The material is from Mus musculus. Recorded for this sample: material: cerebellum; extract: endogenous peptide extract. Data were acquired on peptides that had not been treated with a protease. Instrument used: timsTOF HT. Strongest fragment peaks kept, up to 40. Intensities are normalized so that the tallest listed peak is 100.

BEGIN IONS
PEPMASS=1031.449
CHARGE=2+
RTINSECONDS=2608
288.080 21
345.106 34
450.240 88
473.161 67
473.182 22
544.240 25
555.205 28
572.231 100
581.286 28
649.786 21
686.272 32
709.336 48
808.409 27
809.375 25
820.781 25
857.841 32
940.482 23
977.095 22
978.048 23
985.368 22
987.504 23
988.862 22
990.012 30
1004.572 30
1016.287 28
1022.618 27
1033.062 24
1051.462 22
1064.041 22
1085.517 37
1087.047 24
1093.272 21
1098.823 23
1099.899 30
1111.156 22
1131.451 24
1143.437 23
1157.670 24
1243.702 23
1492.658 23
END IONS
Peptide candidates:
- DGDGQVNYEEFVQMMTAK, 99%
PTMs: none; Molecular formula: C87H132N22O32S2; Matched intensity: 41%; Bond coverage: 9 of 17; Stretches of unproven order: D1-D3, Y8-F11, M15-K18
Annotated peaks: 288.080 = b3, 345.106 = b4, 450.240 = y4, 473.161 = b5, 544.240 = a6, 555.205 = b6-NH3, 572.231 = b6, 581.286 = y5, 686.272 = b7, 709.336 = y6, 808.409 = y7